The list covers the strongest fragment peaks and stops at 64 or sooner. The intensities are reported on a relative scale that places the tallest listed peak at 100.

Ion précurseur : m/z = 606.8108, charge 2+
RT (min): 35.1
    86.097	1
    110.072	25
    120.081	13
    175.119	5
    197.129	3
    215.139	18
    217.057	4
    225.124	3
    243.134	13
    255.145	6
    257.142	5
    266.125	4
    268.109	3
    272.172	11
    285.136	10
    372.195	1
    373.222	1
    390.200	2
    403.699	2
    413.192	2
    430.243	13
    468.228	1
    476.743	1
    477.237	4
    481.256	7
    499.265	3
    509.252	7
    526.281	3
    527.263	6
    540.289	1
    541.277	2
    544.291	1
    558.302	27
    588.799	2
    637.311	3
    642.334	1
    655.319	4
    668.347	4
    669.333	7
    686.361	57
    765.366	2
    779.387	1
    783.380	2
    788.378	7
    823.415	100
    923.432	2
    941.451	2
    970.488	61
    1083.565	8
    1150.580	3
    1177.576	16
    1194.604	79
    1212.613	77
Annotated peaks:
* 86.10 = imm(L/I)
* 110.07 = imm(H)
* 120.08 = imm(F)
* 175.12 = y1
* 215.14 = a2
* 225.12 = b2-H2O
* 243.13 = b2
* 255.15 = y2-NH3
* 257.14 = internal FH-CO
* 266.13 = internal HQ
* 272.17 = y2
* 285.14 = internal FH
* 372.20 = b3-H2O
* 373.22 = y3
* 390.20 = b3
* 403.70 = y7-NH3++
* 413.19 = internal FHQ
* 430.24 = y4
* 476.74 = y8-H2O++
* 477.24 = y8-NH3++
* 499.27 = a4
* 509.25 = b4-H2O
* 526.28 = internal LFHQ
* 527.26 = b4
* 540.29 = y5-H2O
* 541.28 = y5-NH3
* 558.30 = y5
* 637.31 = b5-H2O
* 655.32 = b5
* 668.35 = y6-H2O
* 669.33 = y6-NH3
* 686.36 = y6
* 765.37 = b6-H2O
* 783.38 = b6
* 823.42 = y7
* 923.43 = b8-H2O
* 941.45 = b8
* 970.49 = y8
* 1083.57 = y9
* 1212.61 = precursor
Top candidate: ELFHQQGTPR
Certainty: high
Mass error: +1.9 ppm
Explained intensity: 80%
Backbone bonds with an ion: 9 of 9
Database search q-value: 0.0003
From protein: Lamin-B1 (LMNB1, P20700)
Protein's organism: Homo sapiens
Precursor neutral mass: 1211.607 Da

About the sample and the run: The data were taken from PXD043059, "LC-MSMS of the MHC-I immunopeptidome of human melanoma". The sample analysed here came from Homo sapiens. Experimental condition: extract: MHC class I immunoprecipitated peptides. The spectra come from peptides that were not subjected to protease digestion. The instrument was orbitrap.